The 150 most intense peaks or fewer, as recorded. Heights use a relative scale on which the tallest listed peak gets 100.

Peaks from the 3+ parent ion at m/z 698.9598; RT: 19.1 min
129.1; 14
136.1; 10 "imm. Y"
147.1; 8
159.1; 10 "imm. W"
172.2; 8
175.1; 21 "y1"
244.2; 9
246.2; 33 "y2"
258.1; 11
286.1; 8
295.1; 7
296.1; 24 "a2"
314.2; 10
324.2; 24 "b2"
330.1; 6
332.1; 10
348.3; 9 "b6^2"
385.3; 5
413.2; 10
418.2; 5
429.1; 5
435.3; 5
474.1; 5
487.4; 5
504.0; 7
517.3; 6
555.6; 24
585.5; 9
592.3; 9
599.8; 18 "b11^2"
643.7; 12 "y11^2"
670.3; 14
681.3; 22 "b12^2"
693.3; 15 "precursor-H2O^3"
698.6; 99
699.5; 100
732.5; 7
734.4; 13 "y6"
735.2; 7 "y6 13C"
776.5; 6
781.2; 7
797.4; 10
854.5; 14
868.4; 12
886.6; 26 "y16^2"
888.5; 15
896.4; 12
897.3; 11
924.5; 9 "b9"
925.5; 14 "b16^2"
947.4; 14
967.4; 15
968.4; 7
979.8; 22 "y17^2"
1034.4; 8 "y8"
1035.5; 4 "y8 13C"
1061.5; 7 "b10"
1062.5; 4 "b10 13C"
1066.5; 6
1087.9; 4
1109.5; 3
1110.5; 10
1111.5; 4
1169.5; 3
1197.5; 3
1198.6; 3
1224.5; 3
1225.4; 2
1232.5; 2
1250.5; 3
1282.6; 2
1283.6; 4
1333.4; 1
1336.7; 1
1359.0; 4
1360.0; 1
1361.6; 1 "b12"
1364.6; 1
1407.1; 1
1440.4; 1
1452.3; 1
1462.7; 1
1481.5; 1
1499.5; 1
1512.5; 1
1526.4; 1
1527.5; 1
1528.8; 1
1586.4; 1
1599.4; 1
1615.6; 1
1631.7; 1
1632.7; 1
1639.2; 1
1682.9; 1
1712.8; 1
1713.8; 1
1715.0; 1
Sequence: HWGAGWDGGHHYPEM[Oxidation]DAR
Probability: 0.99
Other possibilities: none in contention
Modified residues: oxidation on M15
Chemical formula: C92H119N29O27S
Explained intensity: 34%
Bond coverage: 10 of 17
Organism: Homo sapiens
Stretches of unproven order: G3-W6, P13-D16

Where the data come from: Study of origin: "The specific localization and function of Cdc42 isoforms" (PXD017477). Source species: Homo sapiens. GFP-Trap pull-down from transfected HEK cell lysates, on-bead trypsin/LysC digestion, C18 StageTip desalting; nanoLC C18 50 cm, 100 min gradient, Orbitrap Fusion with HCD and ion-trap MS/MS; Sequest HT/Proteome Discoverer search results (.msf). enzyme=trypsin. MS/MS on Orbitrap Fusion, fragmentation by HCD. Expect fragment mass errors of up to 0.5 m/z.